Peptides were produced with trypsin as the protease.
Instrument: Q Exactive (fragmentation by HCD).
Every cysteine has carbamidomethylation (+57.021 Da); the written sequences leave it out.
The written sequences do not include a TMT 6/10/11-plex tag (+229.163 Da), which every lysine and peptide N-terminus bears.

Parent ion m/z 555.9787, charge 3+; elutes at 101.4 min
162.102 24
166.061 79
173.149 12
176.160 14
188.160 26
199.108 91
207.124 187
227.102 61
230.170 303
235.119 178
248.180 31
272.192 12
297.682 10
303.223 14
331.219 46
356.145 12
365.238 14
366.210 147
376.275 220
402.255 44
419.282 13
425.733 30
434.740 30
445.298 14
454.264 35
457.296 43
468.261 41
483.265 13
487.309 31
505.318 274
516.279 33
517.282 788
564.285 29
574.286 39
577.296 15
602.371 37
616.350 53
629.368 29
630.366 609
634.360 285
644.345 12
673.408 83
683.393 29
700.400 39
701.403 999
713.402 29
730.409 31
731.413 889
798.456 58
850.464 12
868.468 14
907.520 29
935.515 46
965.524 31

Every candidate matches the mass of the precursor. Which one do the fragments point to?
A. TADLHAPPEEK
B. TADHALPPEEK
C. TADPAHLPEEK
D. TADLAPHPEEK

D

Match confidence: 99%
Fragment assignments: 199.108 is int. PE-CO | 207.124 is int. PH-CO | 227.102 is int. PE | 230.170 is cleaved tag | 235.119 is int. PH | 303.223 is a(1) | 331.219 is b(1) | 356.145 is int. PEE | 366.210 is y(4)²⁺ | 376.275 is y(1) | 402.255 is b(2) | 425.733 is y(5)-H2O²⁺ | 434.740 is y(5)²⁺ | 468.261 is b(7)²⁺ | 483.265 is y(6)²⁺ | 487.309 is y(2)-H2O | 505.318 is y(2) | 517.282 is b(3) | 602.371 is a(4) | 616.350 is y(3)-H2O | 630.366 is b(4) | 634.360 is y(3) | 673.408 is a(5) | 683.393 is b(5)-H2O | 701.403 is b(5) | 713.402 is y(4)-H2O | 731.413 is y(4) | 798.456 is b(6) | 850.464 is y(5)-H2O | 868.468 is y(5) | 907.520 is a(7) | 935.515 is b(7) | 965.524 is y(6)